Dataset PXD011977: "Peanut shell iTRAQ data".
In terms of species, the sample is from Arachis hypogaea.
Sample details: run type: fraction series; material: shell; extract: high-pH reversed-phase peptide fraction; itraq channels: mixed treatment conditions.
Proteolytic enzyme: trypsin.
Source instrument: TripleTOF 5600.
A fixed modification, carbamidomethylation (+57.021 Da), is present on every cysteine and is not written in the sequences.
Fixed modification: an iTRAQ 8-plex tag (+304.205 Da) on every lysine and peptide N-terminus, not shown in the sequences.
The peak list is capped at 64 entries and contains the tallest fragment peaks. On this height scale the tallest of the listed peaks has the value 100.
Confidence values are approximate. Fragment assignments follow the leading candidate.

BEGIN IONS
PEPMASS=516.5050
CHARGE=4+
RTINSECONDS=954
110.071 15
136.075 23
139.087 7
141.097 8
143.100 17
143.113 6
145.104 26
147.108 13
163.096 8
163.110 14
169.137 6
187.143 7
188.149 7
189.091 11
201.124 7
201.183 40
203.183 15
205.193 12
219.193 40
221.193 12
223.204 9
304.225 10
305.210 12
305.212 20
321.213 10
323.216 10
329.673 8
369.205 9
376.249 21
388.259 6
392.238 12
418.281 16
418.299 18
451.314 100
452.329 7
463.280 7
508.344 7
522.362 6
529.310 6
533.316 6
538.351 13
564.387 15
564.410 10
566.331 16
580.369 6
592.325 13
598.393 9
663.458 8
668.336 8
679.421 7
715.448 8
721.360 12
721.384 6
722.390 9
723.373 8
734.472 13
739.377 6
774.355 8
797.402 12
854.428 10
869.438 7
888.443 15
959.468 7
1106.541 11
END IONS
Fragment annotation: 451.314 -> y1+ +K; 564.410 -> y2+ +I; 679.421 -> y3+ +D; 392.238 -> b1+ +S; 529.310 -> b2+ +H; 329.673 -> b3++ +E; 1106.541 -> b7+; 888.443 -> b5-H2O+; 959.468 -> b6-H2O+; 110.071 -> Imm-H; 136.075 -> Imm-Y; 305.210 -> whole tag
Top candidate: SHEFTAEYDDIK [0.99]
Formula: C78[13C]14H139N21[15N]2O30; Theoretical neutral mass: 2062.0469 Da; Error: -27.1 ppm; Order not shown by the fragments: F4-E7, Y8-D9